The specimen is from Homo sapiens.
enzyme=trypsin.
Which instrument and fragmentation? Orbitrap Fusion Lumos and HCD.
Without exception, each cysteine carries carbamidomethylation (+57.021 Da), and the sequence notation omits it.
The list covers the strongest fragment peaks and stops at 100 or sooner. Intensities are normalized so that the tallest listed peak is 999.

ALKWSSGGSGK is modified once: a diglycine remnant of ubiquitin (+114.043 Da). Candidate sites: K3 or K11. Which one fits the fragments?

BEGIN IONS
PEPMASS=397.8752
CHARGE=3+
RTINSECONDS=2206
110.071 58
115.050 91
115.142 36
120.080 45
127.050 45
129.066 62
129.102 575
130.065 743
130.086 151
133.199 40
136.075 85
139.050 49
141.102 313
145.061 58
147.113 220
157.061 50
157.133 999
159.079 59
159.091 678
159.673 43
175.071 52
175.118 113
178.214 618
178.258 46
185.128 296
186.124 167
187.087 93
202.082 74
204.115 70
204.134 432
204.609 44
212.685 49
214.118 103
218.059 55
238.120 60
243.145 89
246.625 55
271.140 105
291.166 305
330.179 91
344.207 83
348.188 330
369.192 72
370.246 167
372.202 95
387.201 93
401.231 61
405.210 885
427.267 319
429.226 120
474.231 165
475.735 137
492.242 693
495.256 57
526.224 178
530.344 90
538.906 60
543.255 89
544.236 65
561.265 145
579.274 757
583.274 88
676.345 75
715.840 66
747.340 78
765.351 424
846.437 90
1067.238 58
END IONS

Assigned site K3: ALK[GG]WSSGGSGK. It is K3, and not K11, that fits y2 at 204.134, y6 at 492.242 and y7 at 579.274.

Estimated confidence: very high
Peak assignments: y1 at 147.11; y2 at 204.13; y3 at 291.17; y4 at 348.19; y5 at 405.21; y6 at 492.24; y6^2 at 246.63; y7 at 579.27; y8 at 765.35; b2 at 185.13; b3 at 427.27; y1-18 at 129.10; y1-17 at 130.09; y2-18 at 186.12; y4-18 at 330.18; y5-18 at 387.20; y6-18 at 474.23; y7-18 at 561.27; y8-18 at 747.34; a2 at 157.13; int(GG) at 115.05; int(SG-18) at 127.05; int(SG) at 145.06; int(SS-18) at 157.06; int(SS) at 175.07; int(SGG) at 202.08; int(K[GG]W-28) at 401.23; int(K[GG]W) at 429.23; W immonium at 159.09